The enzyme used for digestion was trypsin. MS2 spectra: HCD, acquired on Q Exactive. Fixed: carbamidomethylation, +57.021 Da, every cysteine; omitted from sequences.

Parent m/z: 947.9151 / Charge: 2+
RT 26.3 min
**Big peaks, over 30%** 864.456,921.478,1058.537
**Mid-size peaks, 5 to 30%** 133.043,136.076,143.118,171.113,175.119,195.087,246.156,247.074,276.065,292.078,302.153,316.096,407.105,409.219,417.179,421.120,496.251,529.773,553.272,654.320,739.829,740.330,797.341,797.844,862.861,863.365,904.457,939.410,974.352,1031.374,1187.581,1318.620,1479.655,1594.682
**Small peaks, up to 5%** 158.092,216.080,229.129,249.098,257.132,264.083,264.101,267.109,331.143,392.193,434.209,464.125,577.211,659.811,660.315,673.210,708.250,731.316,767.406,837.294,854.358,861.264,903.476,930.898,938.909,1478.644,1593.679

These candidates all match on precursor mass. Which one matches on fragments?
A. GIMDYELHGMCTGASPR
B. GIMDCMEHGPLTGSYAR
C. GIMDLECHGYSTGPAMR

Choice B, GIMDCMEHGPLTGSYAR. The number of matched b and y ions is 9 for A, 27 for B and 9 for C.

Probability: 99%
Identified fragments: 133.043 = C(cam) immonium, 136.076 = Y immonium, 143.118 = a2, 158.092 = y1-NH3, 171.113 = b2, 175.119 = y1, 195.087 = internal HG, 229.129 = y2-NH3, 246.156 = y2, 247.074 = internal MD, 249.098 = internal EH-H2O, 264.083 = internal CM-CO, 267.109 = internal EH, 276.065 = internal DC, 292.078 = internal CM, 302.153 = b3, 392.193 = y3-NH3, 407.105 = internal MDC, 409.219 = y3, 417.179 = b4, 421.120 = internal CME, 496.251 = y4, 529.773 = y10++, 553.272 = y5, 577.211 = b5, 654.320 = y6, 659.811 = y12++, 660.315 = y12++ iso1, 708.250 = b6, 731.316 = y13-NH3++, 739.829 = y13++, 740.330 = y13++ iso1, 767.406 = y7, 797.341 = y14++, 797.844 = y14++ iso1, 837.294 = b7, 862.861 = y15++, 863.365 = y15++ iso1, 864.456 = y8, 904.457 = y9-NH3, 921.478 = y9, 938.909 = p-H2O++, 939.410 = p-NH3++, 974.352 = b8, 1031.374 = b9, 1058.537 = y10, 1187.581 = y11, 1318.620 = y12, 1478.644 = y13, 1479.655 = y13 iso1, 1593.679 = y14, 1594.682 = y14 iso1